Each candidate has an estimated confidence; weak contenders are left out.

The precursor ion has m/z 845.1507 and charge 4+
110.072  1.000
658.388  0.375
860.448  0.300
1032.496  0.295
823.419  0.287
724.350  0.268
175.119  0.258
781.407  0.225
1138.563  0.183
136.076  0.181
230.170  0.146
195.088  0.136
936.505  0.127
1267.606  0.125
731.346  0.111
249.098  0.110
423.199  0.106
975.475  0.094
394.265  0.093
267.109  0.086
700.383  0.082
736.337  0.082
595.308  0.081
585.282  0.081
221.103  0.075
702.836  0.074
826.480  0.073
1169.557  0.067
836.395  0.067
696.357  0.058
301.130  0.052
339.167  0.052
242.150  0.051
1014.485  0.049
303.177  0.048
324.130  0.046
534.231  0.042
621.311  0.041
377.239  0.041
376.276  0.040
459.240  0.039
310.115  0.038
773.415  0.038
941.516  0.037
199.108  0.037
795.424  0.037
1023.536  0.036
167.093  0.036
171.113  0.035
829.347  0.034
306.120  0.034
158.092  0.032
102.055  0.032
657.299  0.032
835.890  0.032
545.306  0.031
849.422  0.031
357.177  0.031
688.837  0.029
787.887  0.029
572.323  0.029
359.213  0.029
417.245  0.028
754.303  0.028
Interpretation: [TMT6plex]-FW[Dioxidation]EVISDEHGIDPTGTYHGDSDLQLER (0.90)
Modified residues: a TMT 6/10/11-plex tag on the N-terminus and dioxidation on W2
Molecular formula: C145[13C]4H218N37[15N]O52
Mass error: +1.5 ppm
Matched intensity: 83%
Bonds covered: 20 of 26
Precursor neutral mass: 3376.574 Da
Order not fixed by the main ion series: D12-Y17, L25-E26
Annotated peaks: y(1) +R at 175.12; y(3) +LE at 417.25; y(4) +Q at 545.31; y(5) +L at 658.39; y(6) +D at 773.42; y(7) +S at 860.45; y(8) +D at 975.48; y(9) +G at 1032.50; y(10) +H at 1169.56; y(10)²⁺ at 585.28; b(1) +[TMT6plex]-F at 377.24; b(2) +W[Dioxidation] at 595.31; b(3) +E at 724.35; b(4) +V at 823.42; b(5) +I at 936.51; b(6) +S at 1023.54; b(7) +D at 1138.56; b(8) +E at 1267.61; b(9)²⁺ +H at 702.84; b(10)²⁺ +G at 731.35; b(11)²⁺ +I at 787.89; y(1)-NH3 at 158.09; y(9)-H2O at 1014.49; y(15)-H2O²⁺ at 835.89; b(12)-H2O²⁺ at 836.40; a(3) at 696.36; a(4) at 795.42; internal HG-CO at 167.09; internal GI at 171.11; internal HG at 195.09; internal PT at 199.11; internal LQ at 242.15; internal EH-H2O at 249.10; internal EH at 267.11; internal YH at 301.13; internal EHG-H2O at 306.12; internal HGD at 310.12; internal EHG at 324.13; internal DLQ at 357.18; internal HGID at 423.20; internal PTGTYH at 657.30; immonium E at 102.06; immonium H at 110.07; immonium Y at 136.08; tag ion at 230.17

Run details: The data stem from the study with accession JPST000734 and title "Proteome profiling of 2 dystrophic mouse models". The material is from Mus musculus. Proteolytic enzyme: trypsin. Fragmentation by HCD; spectra measured on Q Exactive.